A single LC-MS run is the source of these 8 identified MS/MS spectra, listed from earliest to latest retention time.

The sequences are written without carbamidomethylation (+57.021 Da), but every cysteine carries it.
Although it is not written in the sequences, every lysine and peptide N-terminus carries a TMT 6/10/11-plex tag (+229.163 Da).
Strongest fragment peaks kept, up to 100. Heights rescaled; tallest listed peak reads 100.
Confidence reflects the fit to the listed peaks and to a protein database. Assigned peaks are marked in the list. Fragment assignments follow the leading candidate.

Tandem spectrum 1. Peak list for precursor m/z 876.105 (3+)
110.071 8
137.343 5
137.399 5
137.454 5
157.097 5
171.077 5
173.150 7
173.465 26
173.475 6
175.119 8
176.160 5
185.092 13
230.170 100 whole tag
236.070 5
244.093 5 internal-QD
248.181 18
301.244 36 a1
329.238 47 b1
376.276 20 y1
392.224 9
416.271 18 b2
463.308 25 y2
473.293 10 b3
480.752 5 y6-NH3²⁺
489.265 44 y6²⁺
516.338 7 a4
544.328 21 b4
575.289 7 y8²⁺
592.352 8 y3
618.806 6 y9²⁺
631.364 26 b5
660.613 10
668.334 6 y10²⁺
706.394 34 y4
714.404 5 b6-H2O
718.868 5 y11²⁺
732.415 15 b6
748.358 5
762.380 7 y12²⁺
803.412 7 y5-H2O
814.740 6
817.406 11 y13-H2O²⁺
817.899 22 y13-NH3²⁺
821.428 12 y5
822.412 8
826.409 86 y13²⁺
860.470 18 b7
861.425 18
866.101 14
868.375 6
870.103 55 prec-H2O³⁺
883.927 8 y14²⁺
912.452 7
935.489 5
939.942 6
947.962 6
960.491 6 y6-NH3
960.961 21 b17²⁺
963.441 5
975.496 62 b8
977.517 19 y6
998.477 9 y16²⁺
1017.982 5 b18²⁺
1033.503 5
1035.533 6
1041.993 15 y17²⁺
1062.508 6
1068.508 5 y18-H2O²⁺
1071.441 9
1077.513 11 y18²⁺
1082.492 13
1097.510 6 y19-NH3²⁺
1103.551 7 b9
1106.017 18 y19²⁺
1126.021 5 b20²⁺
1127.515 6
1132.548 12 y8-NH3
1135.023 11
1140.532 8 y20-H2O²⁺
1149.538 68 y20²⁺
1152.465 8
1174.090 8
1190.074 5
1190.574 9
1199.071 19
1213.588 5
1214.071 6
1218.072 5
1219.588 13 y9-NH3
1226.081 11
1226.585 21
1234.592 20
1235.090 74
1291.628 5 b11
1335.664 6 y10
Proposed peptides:
1) VSGASTQDQSTVSGDRDNESK	high
Chemical formula: C99[13C]8H178N30[15N]2O44 | Theoretical neutral mass: 2625.2884 Da

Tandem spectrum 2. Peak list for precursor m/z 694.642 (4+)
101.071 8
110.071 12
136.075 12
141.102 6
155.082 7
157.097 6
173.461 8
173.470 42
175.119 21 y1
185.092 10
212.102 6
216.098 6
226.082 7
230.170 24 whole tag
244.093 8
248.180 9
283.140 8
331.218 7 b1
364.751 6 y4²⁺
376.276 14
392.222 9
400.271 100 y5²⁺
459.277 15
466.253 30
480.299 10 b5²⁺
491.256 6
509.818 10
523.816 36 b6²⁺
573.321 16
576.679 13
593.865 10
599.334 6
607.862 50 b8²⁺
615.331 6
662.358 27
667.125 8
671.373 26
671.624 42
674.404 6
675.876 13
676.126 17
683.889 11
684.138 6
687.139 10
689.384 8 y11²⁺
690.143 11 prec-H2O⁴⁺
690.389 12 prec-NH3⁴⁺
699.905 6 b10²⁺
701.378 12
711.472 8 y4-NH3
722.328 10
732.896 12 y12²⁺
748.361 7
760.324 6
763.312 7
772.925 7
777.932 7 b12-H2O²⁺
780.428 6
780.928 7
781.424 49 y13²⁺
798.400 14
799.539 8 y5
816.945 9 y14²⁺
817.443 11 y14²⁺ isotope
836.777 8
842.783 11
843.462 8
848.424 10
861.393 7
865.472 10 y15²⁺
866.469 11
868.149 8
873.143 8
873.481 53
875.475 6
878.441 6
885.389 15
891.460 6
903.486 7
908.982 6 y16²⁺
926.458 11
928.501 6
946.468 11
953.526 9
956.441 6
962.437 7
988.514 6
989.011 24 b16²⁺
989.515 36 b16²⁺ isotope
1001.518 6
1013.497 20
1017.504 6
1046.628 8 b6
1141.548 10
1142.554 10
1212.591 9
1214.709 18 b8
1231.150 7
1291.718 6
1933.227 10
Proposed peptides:
1) TKSPSSPAPSSSTSTDAPVKR	high
Chemical formula: C110[13C]12H206N29[15N]3O40 | Theoretical neutral mass: 2774.5383 Da

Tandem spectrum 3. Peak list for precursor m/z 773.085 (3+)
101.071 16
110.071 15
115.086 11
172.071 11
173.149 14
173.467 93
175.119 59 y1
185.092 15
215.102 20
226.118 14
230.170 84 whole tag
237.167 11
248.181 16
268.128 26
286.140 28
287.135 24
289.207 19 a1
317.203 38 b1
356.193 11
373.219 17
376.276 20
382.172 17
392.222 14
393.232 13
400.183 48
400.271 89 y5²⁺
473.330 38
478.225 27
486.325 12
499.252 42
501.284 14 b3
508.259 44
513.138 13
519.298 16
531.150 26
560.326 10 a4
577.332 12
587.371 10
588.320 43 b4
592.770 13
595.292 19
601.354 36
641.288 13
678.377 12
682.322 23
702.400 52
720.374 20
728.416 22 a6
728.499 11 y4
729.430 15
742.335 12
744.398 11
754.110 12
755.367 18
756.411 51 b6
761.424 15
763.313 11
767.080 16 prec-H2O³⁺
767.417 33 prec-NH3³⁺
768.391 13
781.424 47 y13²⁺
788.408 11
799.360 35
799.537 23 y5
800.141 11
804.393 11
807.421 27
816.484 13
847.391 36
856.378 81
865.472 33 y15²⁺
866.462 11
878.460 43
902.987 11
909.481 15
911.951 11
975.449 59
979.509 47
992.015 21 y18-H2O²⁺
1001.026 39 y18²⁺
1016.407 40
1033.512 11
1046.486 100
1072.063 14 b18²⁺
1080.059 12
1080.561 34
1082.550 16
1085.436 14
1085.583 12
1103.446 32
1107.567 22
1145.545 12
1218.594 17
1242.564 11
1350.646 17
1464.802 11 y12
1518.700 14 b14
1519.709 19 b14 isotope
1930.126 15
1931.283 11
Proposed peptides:
1) SPSSPAPSSSTSTDAPVKR	fairly high
Chemical formula: C92[13C]8H167N25[15N]2O35 | Theoretical neutral mass: 2316.2327 Da

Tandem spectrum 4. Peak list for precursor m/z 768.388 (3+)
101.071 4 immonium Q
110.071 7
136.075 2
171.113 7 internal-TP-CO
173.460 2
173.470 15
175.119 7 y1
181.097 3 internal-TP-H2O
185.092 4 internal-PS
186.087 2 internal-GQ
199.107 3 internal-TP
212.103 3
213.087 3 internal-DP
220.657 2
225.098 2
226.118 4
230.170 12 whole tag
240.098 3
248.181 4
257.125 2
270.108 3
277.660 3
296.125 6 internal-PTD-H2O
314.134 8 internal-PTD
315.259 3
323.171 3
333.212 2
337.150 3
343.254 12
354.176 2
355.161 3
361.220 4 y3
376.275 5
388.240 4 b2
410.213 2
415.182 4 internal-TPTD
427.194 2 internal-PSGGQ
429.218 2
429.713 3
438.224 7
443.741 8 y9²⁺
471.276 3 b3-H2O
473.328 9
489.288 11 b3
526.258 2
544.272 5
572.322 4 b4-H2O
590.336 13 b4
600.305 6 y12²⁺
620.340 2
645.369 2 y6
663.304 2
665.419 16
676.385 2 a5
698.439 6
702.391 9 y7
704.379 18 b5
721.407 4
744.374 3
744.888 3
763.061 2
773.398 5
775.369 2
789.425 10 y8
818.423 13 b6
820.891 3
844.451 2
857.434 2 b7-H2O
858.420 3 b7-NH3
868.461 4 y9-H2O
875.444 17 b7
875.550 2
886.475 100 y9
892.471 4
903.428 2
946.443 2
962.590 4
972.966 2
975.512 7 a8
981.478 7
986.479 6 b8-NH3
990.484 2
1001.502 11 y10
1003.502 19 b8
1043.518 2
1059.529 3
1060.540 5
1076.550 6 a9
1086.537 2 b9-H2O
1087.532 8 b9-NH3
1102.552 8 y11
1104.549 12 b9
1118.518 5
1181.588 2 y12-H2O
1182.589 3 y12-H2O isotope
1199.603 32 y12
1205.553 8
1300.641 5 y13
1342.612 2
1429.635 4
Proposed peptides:
1) GTTTNNGQTPTDPSGGQVSVR	high
Chemical formula: C90[13C]4H156N29[15N]O37 | Theoretical neutral mass: 2302.1352 Da

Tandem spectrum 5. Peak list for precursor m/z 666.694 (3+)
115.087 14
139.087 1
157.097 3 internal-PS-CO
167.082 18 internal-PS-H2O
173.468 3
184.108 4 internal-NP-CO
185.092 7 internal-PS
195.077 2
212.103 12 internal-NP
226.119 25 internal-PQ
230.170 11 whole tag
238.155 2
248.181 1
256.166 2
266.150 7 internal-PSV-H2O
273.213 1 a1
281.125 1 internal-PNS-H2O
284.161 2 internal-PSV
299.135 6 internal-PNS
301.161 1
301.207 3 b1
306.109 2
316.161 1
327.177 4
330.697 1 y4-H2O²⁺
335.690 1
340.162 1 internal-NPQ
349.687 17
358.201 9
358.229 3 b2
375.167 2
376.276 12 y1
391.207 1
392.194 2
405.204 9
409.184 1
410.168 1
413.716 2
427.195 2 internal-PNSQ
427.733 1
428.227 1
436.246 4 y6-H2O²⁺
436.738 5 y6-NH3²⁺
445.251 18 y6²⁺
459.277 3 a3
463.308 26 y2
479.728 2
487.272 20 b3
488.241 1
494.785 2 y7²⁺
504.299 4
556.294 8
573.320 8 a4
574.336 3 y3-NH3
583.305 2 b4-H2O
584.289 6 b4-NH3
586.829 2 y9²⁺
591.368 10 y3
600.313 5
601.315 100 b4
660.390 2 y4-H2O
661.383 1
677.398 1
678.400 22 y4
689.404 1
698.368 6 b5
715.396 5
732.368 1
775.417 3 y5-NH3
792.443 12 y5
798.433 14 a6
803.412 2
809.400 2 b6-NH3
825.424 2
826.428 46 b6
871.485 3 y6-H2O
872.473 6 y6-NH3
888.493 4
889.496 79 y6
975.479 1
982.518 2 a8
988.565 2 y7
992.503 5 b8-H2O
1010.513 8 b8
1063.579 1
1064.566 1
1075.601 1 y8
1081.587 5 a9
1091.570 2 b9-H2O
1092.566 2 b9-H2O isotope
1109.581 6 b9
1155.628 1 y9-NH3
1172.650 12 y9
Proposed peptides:
1) AGENPQPSVPNSQSK	high
Chemical formula: C79[13C]8H142N22[15N]2O29 | Theoretical neutral mass: 1997.0584 Da

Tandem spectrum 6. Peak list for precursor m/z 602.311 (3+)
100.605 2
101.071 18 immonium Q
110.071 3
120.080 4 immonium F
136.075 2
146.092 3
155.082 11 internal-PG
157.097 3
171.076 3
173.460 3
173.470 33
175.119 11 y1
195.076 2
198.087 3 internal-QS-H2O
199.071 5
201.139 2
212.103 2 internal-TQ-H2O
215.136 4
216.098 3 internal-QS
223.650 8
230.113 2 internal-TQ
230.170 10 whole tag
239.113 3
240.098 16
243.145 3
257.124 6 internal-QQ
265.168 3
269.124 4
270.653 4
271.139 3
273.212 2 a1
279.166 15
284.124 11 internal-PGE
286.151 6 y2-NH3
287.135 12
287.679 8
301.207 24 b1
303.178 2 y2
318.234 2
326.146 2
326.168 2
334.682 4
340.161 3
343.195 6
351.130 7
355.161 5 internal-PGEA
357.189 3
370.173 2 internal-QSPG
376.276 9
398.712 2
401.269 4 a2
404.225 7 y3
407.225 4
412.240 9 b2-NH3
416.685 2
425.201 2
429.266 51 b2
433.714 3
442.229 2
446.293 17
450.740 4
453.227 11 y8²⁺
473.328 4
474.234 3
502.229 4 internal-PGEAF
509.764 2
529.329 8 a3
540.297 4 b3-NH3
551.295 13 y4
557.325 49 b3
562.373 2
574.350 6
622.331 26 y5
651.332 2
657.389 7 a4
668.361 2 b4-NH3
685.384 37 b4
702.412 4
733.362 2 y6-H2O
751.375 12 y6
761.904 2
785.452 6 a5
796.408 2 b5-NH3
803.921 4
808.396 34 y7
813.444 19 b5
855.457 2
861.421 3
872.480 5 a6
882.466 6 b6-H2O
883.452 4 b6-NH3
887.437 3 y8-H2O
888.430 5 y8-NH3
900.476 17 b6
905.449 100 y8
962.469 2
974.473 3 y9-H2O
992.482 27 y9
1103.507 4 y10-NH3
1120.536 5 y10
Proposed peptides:
1) AQQQQSPGEAFTQR	high
Chemical formula: C73[13C]4H122N23[15N]O26 | Theoretical neutral mass: 1803.9067 Da

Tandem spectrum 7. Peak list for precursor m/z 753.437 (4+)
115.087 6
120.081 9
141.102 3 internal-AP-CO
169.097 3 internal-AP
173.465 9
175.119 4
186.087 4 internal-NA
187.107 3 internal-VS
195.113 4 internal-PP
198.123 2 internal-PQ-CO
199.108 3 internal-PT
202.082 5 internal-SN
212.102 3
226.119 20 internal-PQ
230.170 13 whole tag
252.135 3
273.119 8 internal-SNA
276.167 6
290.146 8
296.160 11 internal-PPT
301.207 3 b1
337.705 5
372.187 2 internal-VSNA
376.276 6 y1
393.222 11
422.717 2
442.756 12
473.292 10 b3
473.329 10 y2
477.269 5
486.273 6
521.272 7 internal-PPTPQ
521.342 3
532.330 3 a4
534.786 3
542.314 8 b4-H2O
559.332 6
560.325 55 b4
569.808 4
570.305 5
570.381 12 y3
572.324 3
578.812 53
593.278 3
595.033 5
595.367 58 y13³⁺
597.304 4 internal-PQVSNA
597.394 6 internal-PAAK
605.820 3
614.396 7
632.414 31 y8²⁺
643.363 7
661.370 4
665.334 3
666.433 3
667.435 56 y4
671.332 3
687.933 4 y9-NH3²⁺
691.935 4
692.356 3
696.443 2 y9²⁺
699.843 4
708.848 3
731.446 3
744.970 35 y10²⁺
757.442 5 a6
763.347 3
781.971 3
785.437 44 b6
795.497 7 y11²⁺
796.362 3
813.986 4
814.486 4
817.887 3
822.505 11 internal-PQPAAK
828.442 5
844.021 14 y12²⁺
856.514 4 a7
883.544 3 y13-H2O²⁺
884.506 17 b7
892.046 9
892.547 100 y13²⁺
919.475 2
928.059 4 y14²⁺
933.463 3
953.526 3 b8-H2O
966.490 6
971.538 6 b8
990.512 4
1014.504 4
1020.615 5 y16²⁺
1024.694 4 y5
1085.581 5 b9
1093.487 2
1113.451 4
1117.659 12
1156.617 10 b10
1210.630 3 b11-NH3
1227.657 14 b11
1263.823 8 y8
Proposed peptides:
1) ATASPQVSNAAPPTPQPAAKPPPK	high
Chemical formula: C127[13C]12H227N32[15N]3O38 | Theoretical neutral mass: 3009.7220 Da

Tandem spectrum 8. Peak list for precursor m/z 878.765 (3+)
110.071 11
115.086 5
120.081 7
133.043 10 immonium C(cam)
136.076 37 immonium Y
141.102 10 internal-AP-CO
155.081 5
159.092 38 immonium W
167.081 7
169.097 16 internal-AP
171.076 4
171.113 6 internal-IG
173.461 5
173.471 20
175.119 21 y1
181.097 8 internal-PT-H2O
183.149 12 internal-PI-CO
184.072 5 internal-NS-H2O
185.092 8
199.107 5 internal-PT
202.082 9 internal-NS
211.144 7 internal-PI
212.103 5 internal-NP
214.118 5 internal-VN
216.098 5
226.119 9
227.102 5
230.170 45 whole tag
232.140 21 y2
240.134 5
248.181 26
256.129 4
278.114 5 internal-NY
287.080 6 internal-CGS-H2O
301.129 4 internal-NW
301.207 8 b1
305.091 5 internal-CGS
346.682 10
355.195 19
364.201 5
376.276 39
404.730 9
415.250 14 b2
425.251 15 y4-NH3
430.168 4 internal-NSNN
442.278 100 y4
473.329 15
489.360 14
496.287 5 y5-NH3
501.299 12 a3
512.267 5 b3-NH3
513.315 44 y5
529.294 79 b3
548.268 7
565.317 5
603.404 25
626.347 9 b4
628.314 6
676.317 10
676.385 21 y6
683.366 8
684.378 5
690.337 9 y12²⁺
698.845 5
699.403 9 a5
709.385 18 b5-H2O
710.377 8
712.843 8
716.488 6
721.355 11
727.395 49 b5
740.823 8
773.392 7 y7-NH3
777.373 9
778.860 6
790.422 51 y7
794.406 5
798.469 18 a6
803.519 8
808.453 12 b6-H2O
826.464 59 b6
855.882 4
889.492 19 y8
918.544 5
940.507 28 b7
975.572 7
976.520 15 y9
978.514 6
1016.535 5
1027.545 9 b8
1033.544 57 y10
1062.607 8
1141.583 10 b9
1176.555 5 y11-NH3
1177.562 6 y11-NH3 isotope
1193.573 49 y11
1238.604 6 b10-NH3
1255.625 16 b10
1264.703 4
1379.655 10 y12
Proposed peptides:
1) ANNPTVNSNNWCGSVNYAPIGR	high
Chemical formula: C109[13C]4H173N34[15N]O36S | Theoretical neutral mass: 2633.2608 Da

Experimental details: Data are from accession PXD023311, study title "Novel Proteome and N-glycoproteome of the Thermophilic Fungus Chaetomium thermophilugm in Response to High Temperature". The sample analysed here came from Thermochaetoides thermophila. Experimental condition: strain: CGMCC 3.17990; material: mycelium; medium: CCM medium; time: 3 days growth; temperature: 30, 50 and 55 °C mixed in one TMT set; fraction: 1. The proteins underwent trypsin digestion. Recorded with HCD fragmentation (instrument: Q Exactive Plus).